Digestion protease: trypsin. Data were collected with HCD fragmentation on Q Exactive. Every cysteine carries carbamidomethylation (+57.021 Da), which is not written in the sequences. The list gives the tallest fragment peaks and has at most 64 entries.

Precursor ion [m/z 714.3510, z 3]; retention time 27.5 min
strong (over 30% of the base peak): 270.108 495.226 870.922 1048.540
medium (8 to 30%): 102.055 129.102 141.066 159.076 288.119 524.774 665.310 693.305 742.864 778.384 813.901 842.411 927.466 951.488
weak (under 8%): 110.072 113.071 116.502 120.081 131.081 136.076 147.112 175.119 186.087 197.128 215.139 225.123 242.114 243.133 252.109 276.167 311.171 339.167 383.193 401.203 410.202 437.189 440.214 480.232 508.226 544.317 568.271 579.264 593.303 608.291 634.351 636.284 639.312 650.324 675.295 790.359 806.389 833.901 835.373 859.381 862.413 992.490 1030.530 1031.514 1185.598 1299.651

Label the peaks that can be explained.
| m/z | ion |
|---|---|
| 1048.54 | y10 |
| 870.92 | y19++ |
| 270.11 | b3-H2O |
| 141.07 | b2-H2O |
| 778.38 | y16++ |
| 288.12 | b3 |
| 742.86 | y15++ |
| 524.77 | y10++ |
| 951.49 | y9 |
| 102.06 | imm(E) |
| 927.47 | y20++ |
| 159.08 | b2 |
| 813.90 | y17++ |
| 110.07 | imm(H) |
| 131.08 | a2 |
| 650.32 | y13++ |
| 175.12 | y1 |
| 215.14 | internal EL-CO |
| 1299.65 | y13 |
| 243.13 | internal EL |
| 1185.60 | y11 |
| 862.41 | y19-NH3++ |
| 568.27 | b7-H2O |
| 593.30 | y11++ |
| 440.21 | b5-H2O |
| 186.09 | internal GQ |
| 1030.53 | y10-H2O |
| 1031.51 | y10-NH3 |
| 634.35 | y6 |
| 383.19 | b4-H2O |
| 833.90 | y18-NH3++ |
| 401.20 | b4 |
| 639.31 | b8-H2O |
| 225.12 | internal EL-H2O |
| 136.08 | imm(Y) |
| 252.11 | internal GGH |

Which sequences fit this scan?
GTELGGAAGQGGHPPGYTSLASR
Probability correct: 99%